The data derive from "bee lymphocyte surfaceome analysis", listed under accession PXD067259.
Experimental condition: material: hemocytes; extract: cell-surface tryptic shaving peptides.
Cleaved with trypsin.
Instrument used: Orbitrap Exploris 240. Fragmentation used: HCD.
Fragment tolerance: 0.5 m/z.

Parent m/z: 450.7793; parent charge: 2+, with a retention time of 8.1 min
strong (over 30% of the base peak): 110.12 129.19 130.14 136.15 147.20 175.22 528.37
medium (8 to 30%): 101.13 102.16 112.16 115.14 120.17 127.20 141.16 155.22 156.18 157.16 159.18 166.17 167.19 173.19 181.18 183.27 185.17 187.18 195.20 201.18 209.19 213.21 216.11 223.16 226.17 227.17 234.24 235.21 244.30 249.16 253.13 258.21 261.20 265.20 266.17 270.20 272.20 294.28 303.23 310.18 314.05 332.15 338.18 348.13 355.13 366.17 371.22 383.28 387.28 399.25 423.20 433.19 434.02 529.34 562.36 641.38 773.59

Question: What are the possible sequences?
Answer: KPISQLSK
Confidence: good

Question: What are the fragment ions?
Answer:
147.20  y1
234.24  y2
562.36  y5
226.17  b2
129.19  y1-H2O
209.19  b2-NH3
101.13  a1